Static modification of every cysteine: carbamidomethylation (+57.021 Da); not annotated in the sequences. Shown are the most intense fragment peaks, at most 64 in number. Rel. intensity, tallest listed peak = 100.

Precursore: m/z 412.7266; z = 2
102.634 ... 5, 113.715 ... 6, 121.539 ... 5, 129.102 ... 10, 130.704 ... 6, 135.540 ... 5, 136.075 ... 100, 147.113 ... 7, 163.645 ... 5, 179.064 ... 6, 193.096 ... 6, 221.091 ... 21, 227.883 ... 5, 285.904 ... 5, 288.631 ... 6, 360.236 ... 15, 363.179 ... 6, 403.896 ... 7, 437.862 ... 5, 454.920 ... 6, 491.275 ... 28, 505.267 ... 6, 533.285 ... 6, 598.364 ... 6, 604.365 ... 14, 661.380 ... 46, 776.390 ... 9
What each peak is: 147.11 y1 +K; 360.24 y3 +GR; 491.28 y4 +M; 604.37 y5 +L; 661.38 y6 +G; 221.09 b2 +YG; 129.10 y1-H2O; 193.10 a2; 136.08 immonium Y
Leading candidate: YGLMGRK (secure)
Calculated monoisotopic mass: 823.4374 Da
Matched intensity: 70%
Protein: Semaphorin-4D (SEMA4D, Q92854)
Protein positions: 601-607
Species: Homo sapiens
Observed mass: 823.439 Da

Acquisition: organism=Homo sapiens. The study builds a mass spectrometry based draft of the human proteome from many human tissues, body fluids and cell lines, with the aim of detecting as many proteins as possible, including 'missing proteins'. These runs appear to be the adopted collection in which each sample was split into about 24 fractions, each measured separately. Enzyme: trypsin. How were the ions fragmented? By HCD.